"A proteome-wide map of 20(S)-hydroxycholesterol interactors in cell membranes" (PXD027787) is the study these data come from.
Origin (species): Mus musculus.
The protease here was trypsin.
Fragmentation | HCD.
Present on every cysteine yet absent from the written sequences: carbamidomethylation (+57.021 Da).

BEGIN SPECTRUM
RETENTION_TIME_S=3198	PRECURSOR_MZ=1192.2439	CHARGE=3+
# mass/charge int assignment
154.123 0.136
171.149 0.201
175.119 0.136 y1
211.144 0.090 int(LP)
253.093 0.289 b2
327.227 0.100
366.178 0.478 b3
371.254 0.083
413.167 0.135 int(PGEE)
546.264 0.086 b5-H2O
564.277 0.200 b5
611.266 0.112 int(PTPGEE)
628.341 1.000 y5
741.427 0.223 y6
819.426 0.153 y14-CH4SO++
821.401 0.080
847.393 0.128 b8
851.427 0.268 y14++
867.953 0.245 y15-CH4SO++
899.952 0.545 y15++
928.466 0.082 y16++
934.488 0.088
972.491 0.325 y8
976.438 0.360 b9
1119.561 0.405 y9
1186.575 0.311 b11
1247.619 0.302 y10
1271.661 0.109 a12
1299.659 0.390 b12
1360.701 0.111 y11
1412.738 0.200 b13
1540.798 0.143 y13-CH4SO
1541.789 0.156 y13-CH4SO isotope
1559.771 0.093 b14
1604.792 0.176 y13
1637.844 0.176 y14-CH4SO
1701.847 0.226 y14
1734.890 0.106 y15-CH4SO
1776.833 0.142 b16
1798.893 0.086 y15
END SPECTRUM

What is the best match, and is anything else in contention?
1) DHLPTPGEEPLILM[Oxidation]CGPPPM[Oxidation]IQFACLPNLER (secure)

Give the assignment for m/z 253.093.
The m/z 253.093 peak is b2, meaning the first 2 residues (DH), charge 1+.

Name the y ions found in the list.
y1, y5, y6, y8, y9, y10, y11, y13, y14, y15 and y16.

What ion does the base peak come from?
The peak at m/z 628.341 is y5: the last 5 residues (PNLER), charge 1+.